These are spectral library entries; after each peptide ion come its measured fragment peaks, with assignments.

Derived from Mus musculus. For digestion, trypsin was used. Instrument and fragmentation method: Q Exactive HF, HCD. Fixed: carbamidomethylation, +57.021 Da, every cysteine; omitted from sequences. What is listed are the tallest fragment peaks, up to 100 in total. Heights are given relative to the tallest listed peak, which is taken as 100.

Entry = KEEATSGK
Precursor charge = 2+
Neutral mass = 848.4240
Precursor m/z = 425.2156
MZ|norm. int.|annotation
129.102|100|y1-H2O
130.086|28|y1-NH3
136.075|9|
140.143|2|
147.112|63|y1
163.071|4|
175.118|16|
186.123|5|y2-H2O
187.107|2|y2-NH3
195.112|2|
198.208|8|
204.133|22|y2
213.122|7|
222.123|2|
226.118|3|
230.148|2|a2
233.091|3|
239.105|34|
240.133|12|b2-H2O
241.117|7|b2-NH3
244.128|4|
245.112|2|
250.118|5|
251.101|7|
251.149|3|
256.273|2|
258.143|3|b2
259.091|2|internal EE
262.138|36|
263.062|46|
279.095|6|
281.073|34|
284.122|2|
291.165|18|y3
310.174|3|
312.118|3|internal EEA-H2O
323.035|4|
330.129|3|internal EEA
332.041|5|
333.039|2|
344.942|3|
346.175|2|
350.944|3|
350.991|2|
352.275|3|
356.948|3|
357.616|2|
362.025|7|
362.946|2|
364.264|3|
369.048|3|
369.598|2|
369.985|2|
370.159|4|b3-NH3
370.266|10|
370.601|2|
372.275|3|
374.201|2|y4-H2O
376.268|12|
379.068|2|
382.273|15|
383.590|2|
387.185|2|b3
388.277|10|
388.937|3|
389.587|5|
390.223|2|
392.212|13|y4
393.484|2|
394.282|5|
395.591|6|
400.280|2|
401.596|10|
401.929|2|
406.282|2|
407.009|2|
407.188|4|
407.600|8|
407.698|4|
408.195|4|
408.234|4|
413.165|3|
413.602|9|
416.213|6|precursor-H2O²⁺
416.704|42|precursor-NH3²⁺
419.605|5|
431.176|2|internal EEAT
445.239|2|y5-H2O
463.249|16|y5
500.199|2|
501.160|5|
541.264|2|b5-H2O
543.130|10|
569.127|3|
574.282|7|y6-H2O
592.292|32|y6
685.311|5|b7-H2O
703.323|18|b7
721.334|71|y7
731.321|3|
ID confidence: 0.99

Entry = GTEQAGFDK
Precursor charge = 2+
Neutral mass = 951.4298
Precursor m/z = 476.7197
MZ|norm. int.|annotation
120.080|35|imm(F)
129.065|20|internal AG
129.102|95|y1-H2O
130.086|49|y1-NH3
131.081|61|a2
134.044|7|
136.075|34|
138.066|5|
141.065|54|b2-H2O
147.076|6|
147.112|100|y1
148.086|10|
149.023|8|
157.096|5|
158.092|10|
159.076|42|b2
172.115|7|
173.128|8|
175.118|31|
176.081|12|
177.102|8|
185.091|5|
185.164|23|
186.086|6|
195.076|6|
195.122|8|
196.143|5|
201.122|8|
203.102|15|internal TE-CO
212.102|9|
213.086|7|internal TE-H2O
215.138|19|
217.081|5|
217.136|22|
226.081|6|
226.117|9|
230.076|26|
230.112|7|internal EQ-CO
231.096|9|internal TE
235.037|22|
240.097|31|internal EQ-H2O
240.132|10|
242.112|11|
243.132|9|
244.127|9|y2-H2O
246.180|6|
249.097|7|
257.138|21|
258.107|11|internal EQ
260.195|33|
262.138|52|y2
263.101|5|internal FD
266.125|8|
270.107|21|b3-H2O
276.155|6|
285.133|15|
285.154|7|
304.139|33|
311.133|12|
320.123|8|internal GFD
347.100|5|
355.699|7|
361.160|11|
361.225|6|
362.181|8|
364.705|6|
368.155|9|
391.160|9|internal AGFD
394.219|11|
409.207|18|y3
422.212|30|
427.203|7|
432.241|24|
441.868|6|
450.873|6|
460.229|21|
466.228|68|y4
467.716|11|precursor-H2O²⁺
467.757|8|
490.297|8|
537.265|87|y5
543.276|6|
545.302|24|
553.271|21|
561.286|30|
591.344|18|
600.794|20|
647.312|15|y6-H2O
648.297|45|y6-NH3
656.313|6|
658.386|8|
665.323|35|y6
668.298|33|
707.355|15|
719.375|16|
728.404|5|
759.329|11|
776.354|25|y7-H2O
794.365|47|y7
815.365|44|
ID confidence: 0.99

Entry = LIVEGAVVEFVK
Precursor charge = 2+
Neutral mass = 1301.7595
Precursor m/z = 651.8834
MZ|norm. int.|annotation
120.080|26|imm(F)
129.102|48|y1-H2O
130.049|7|
130.086|18|y1-NH3
131.117|17|
136.075|19|
143.117|15|
147.112|27|y1
155.081|9|
155.117|8|
159.076|6|
159.091|7|
171.112|9|
173.091|13|
173.128|42|
175.118|8|
183.075|11|
183.112|8|
185.164|7|
186.123|14|
197.127|6|
199.179|100|a2
201.086|26|
201.122|37|
204.133|36|
215.138|14|
225.122|11|
226.153|6|
227.174|59|b2
229.117|15|
231.096|9|
241.080|13|
242.148|13|
243.132|31|
244.164|9|
249.096|7|
254.148|6|
259.091|30|
267.107|21|
270.106|13|
296.159|7|
312.117|15|
315.164|13|
326.242|6|b3
330.128|16|
330.164|15|
333.175|14|
337.185|28|
355.196|49|
357.175|10|internal VEGA
365.180|36|
372.174|10|
378.139|8|
383.190|50|
393.248|11|y3
396.149|15|
444.207|11|
456.244|9|
459.207|6|
462.217|22|
464.720|7|
467.222|6|
500.238|6|
512.233|37|
522.290|12|y4
538.258|6|
568.342|9|
581.265|8|
596.265|9|
599.276|60|
607.307|7|
621.357|12|y5
623.264|6|
641.275|20|
667.301|12|
710.304|11|
712.312|14|
720.427|7|y6
725.308|9|
728.318|33|
736.349|8|
796.344|12|
841.405|22|
848.484|31|y8
867.381|8|
910.424|7|
920.911|6|
928.433|50|
977.526|27|y9
981.460|9|
996.422|11|
999.470|48|
1076.595|33|y10
1110.502|12|
1125.463|6|
1128.512|32|
1181.538|6|
1199.549|35|
1310.582|9|
1328.591|21|
ID confidence: 0.99